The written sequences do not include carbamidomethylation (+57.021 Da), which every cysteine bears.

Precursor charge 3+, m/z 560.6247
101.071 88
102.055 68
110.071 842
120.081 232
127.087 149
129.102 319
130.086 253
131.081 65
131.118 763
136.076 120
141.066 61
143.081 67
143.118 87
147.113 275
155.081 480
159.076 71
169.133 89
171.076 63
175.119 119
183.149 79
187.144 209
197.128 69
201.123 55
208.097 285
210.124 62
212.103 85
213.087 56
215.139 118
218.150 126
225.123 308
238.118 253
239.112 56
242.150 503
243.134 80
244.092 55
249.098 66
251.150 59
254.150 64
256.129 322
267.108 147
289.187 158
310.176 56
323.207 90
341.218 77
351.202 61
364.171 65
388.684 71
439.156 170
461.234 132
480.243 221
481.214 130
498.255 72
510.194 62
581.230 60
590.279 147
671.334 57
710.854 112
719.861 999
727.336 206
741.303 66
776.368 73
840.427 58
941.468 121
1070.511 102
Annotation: y(14)++ = 719.861 | immonium H = 110.071 | b(2)+ = 242.150 | int PG = 155.081 | int PGT = 256.129 | y(1)-H2O+ = 129.102 | b(2)-NH3+ = 225.123 | y(1)+ = 147.113 | y(1)-NH3+ = 130.086 | int PGT-H2O = 238.118 | b(5)-NH3+ = 480.243 | int TI-CO = 187.144 | y(7)+ = 727.336 | int HEGD = 439.156 | y(3)+ = 289.187 | int PG-CO = 127.087 | y(6)+ = 590.279 | int HE = 267.108 | y(5)+ = 461.234 | y(2)+ = 218.150 | y(9)+ = 941.468 | int TI = 215.139 | y(14)-H2O++ = 710.854 | y(10)+ = 1070.511 | immonium Q = 101.071 | int IE = 243.134 | int PGTIE = 498.255 | int GT = 159.076 | int TI-H2O = 197.128 | immonium E = 102.055 | int AA = 143.081 | int HE-H2O = 249.098 | y(7)++ = 364.171 | int GT-CO = 131.081 | int GT-H2O = 141.066 | int IH = 251.150 | y(8)+ = 840.427 | y(13)++ = 671.334 | int HE-CO = 239.112 | y(2)-NH3+ = 201.123 | int GDA = 244.092
Sequence: LQPGTIETIHEGDAAK
Confidence: near certain, 99%
Modifications: none; Matched intensity: 73%; Backbone bonds with an ion: 11 of 15; Protein's organism: Brugia malayi; Order not fixed by the main ion series: L1-Q2, G4-I6, G12-D13

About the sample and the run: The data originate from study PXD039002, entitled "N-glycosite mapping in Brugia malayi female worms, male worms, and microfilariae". The sample material stems from Brugia malayi. Sample conditions: material: microfilariae; time: microfilariae; treatment: PNGase F deglycosylation in 18O water; extract: total tryptic peptides (no enrichment). Enzymatic digestion was performed using trypsin. These are HCD spectra acquired on Q Exactive.